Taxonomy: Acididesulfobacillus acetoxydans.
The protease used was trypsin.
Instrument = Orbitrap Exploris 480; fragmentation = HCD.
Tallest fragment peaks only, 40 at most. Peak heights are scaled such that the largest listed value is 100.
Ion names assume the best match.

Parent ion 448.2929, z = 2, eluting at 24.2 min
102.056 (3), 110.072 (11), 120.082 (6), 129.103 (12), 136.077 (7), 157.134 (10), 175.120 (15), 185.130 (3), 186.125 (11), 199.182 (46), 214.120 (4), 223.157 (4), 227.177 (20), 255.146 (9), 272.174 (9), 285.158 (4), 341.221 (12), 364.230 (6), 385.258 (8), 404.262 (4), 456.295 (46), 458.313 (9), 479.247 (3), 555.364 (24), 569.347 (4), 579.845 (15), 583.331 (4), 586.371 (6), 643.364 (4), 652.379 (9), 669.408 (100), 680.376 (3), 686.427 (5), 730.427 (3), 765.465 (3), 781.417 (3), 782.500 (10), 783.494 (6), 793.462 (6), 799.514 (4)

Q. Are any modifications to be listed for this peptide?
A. No, none to report.

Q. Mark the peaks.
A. 175.120 y1 +R, 272.174 y2 +P, 385.258 y3 +L, 456.295 y4 +A, 555.364 y5 +V, 669.408 y6 +N, 782.500 y7 +L, 227.177 b2 +LL, 341.221 b3 +N, 255.146 y2-NH3, 652.379 y6-NH3, 765.465 y7-NH3, 199.182 a2, 157.134 int. AL-CO, 185.130 int. AL, 186.125 int. NV-CO, 214.120 int. NV, 285.158 int. NVA

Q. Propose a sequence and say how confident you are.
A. LLNVALPR
Match confidence: 99%

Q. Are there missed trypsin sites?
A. Count: 0.

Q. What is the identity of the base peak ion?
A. The identity of the m/z 669.408 peak is y6: the last 6 residues (NVALPR), charge 1+.

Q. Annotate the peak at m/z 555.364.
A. m/z 555.364 = y5; the last 5 residues (VALPR), charge 1+.

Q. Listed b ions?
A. b2 and b3.